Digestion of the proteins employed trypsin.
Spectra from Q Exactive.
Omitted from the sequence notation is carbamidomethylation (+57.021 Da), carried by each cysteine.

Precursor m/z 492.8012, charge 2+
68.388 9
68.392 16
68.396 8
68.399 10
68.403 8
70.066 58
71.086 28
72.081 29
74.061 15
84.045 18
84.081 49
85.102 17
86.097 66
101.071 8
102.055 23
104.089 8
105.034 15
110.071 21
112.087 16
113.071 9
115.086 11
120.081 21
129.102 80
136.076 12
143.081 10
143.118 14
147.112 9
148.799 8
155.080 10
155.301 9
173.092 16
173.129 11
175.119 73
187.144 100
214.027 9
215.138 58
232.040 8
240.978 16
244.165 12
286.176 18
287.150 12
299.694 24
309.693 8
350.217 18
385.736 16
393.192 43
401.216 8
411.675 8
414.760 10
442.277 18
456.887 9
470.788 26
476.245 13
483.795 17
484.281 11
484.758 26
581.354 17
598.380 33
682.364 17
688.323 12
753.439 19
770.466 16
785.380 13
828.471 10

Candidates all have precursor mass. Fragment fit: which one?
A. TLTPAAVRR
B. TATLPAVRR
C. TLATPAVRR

Best fit: C
Matched b and y ions by option: 6 for A, 6 for B and 10 for C.

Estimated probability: 0.99
Fragment annotation:
175.119	y1
598.380	y5
299.694	y5²⁺
350.217	y6²⁺
770.466	y7
385.736	y7²⁺
442.277	y8²⁺
215.138	b2
286.176	b3
484.281	b5
581.354	y5-NH3
753.439	y7-NH3
74.061	a1
187.144	a2
483.795	p-H2O²⁺
155.080	int. AT-H2O
173.092	int. AT
70.066	imm. P
72.081	imm. V
86.097	imm. L/I
112.087	imm. R-NH3